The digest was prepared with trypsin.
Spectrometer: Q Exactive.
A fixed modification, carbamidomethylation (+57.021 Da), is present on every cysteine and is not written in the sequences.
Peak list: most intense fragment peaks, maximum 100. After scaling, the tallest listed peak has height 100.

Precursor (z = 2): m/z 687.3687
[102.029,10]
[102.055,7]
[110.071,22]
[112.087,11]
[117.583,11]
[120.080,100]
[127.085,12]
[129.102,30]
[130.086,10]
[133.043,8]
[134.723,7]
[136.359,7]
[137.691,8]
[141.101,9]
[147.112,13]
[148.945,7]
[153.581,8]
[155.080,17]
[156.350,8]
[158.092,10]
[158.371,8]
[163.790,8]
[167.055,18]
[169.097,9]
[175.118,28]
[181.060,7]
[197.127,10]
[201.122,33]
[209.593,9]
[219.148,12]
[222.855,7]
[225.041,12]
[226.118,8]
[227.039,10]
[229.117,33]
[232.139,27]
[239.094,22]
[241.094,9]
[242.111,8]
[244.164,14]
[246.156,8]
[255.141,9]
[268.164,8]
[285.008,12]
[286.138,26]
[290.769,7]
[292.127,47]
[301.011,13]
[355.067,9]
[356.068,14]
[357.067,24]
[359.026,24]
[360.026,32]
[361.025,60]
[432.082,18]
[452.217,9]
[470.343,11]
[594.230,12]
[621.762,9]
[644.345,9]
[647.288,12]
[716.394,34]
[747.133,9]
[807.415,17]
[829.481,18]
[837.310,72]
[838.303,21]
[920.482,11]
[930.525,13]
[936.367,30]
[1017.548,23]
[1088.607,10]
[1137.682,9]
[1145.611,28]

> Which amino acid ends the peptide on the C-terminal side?
R, that is, arginine.

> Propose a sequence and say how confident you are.
VEGASTITQQLAR
Match probability: 99%

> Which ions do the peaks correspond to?
102.055 immonium E; 112.087 immonium R-NH3; 158.092 y1-NH3; 175.118 y1; 201.122 a2; 229.117 b2; 246.156 y2; 286.138 b3; 716.394 y6; 829.481 y7; 930.525 y8; 1017.548 y9; 1088.607 y10; 1145.611 y11